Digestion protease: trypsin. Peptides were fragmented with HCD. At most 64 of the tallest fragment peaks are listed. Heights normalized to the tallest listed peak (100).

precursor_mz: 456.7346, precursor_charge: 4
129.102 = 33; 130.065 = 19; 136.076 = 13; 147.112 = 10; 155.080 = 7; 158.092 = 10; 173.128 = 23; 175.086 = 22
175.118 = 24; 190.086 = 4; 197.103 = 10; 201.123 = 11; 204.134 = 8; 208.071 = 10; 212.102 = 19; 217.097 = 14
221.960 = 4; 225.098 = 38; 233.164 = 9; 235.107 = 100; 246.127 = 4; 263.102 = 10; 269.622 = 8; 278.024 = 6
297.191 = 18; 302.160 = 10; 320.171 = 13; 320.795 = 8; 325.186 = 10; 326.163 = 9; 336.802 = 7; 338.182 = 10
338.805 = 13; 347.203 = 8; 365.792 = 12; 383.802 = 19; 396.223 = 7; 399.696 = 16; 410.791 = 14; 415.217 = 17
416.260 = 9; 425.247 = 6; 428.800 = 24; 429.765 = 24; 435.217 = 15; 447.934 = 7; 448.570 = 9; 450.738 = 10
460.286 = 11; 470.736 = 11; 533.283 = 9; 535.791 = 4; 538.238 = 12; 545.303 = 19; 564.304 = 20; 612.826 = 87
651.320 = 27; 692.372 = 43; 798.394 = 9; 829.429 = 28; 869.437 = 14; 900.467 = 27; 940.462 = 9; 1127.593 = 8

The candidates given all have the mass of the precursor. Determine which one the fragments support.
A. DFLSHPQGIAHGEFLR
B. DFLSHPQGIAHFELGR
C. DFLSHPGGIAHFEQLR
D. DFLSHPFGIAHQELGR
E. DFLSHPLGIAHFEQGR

Option C. A count of matched b and y ions gives 7 for A, 7 for B, 13 for C, 5 for D and 5 for E.

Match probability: 99%
What each peak is:
internal PG	155.080
y1-NH3	158.092
internal LS-CO	173.128
y1	175.118
internal SH-CO	197.103
internal LS	201.123
internal PGG	212.102
internal SH	225.098
a2	235.107
b2	263.102
internal LSH-H2O	320.171
internal PGGI	325.186
internal LSH	338.182
internal PGGIA	396.223
y6++	415.217
y3	416.260
y7++	450.738
internal PGGIAH	533.283
y9++	535.791
y4	545.303
y10++	564.304
y11++	612.826
y5	692.372
y6	829.429
y7	900.467
y10	1127.593